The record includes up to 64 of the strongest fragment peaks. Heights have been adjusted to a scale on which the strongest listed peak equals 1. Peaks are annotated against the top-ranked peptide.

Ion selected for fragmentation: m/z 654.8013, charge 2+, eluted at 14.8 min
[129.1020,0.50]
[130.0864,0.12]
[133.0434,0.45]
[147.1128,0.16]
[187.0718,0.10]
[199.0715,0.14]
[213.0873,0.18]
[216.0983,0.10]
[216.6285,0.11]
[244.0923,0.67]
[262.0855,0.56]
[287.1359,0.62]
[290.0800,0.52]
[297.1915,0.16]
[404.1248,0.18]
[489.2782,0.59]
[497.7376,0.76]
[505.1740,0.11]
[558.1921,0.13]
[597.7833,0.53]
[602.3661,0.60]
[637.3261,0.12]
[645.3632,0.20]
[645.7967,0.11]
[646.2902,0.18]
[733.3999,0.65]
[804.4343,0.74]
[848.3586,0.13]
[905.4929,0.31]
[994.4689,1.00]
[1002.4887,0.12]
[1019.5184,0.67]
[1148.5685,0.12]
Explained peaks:
  147.1128 y1
  489.2782 y4
  602.3661 y5
  733.3999 y6
  804.4343 y7
  905.4929 y8
  1019.5184 y9
  1148.5685 y10
  290.0800 b2
  404.1248 b3
  505.1740 b4
  129.1020 y1-H2O
  130.0864 y1-NH3
  1002.4887 y9-NH3
  558.1921 b5-H2O
  133.0434 a1
  262.0855 a2
  645.7967 p-H2O(2+)
  646.2902 p-NH3(2+)
  187.0718 internal GE
  216.0983 internal NT
  244.0923 internal EN
  287.1359 internal NTA
Top candidate: C(+57.02)ENTAMLGERK
Match confidence: 0.90
Next best: none
PTMs: carbamidomethylation on C1
Formula: C51H89N17O19S2
Intensity explained: 71%
Cleavages seen: 8 of 10
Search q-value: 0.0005
Neutral mass: 1307.588 Da
Residues the ladder does not order: G8-R10

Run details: Enzyme used for proteolysis: trypsin. The spectra were recorded on Q Exactive HF.